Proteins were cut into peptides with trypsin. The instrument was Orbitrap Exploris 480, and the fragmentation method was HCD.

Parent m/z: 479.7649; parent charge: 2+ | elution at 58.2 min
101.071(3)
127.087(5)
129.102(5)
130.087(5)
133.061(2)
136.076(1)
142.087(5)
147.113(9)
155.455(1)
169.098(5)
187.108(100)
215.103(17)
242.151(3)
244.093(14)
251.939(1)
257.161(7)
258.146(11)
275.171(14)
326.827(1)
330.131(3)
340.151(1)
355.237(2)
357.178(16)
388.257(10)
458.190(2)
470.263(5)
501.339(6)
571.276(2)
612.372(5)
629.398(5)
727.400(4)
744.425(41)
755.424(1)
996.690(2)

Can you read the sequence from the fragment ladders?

Precursor record: m/z 479.7649 | charge 2+ | neutral mass 957.515 Da.

y series (read from the C-terminus; start 19.018, water plus a proton):
y1 147.113: +128.095 = K
y2 275.171: +128.058 = Q
y3 388.257: +113.086 = L/I
y4 501.339: +113.082 = L/I
y5 629.398: +128.059 = Q
y6 744.425: +115.027 = D
Remaining mass between the last y ion and MH+: 214.10 = a gap, perhaps D + V

b series, reading in from the N-terminus, initial value a proton (1.007):
b2 215.103: +214.096 = a gap, perhaps D + V
b3 330.131: +115.028 = D
b4 458.190: +128.059 = Q
b5 571.276: +113.086 = L/I
Step from the final b ion to the whole peptide (MH+ - H2O): 369.24 = a gap, not read here

Result: [214.096]DQLLQK, incomplete where a mass is shown. Leu and Ile weigh the same, so both are written L.

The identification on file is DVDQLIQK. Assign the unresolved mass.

Gap 214.096 -> DV (214.095)
Total: 957.513 Da calculated, 957.515 Da from the precursor.

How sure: 0.99
What each peak is: 101.07: Imm-Q; 129.10: y(1)-H2O; 130.09: y(1)-NH3; 147.11: y(1); 187.11: a(2); 215.10: b(2); 242.15: internal-QL; 244.09: internal-DQ; 257.16: y(2)-H2O; 258.15: y(2)-NH3; 275.17: y(2); 330.13: b(3); 355.24: internal-QLI; 357.18: internal-DQL; 388.26: y(3); 458.19: b(4); 470.26: internal-DQLI; 501.34: y(4); 571.28: b(5); 612.37: y(5)-NH3; 629.40: y(5); 727.40: y(6)-NH3; 744.43: y(6)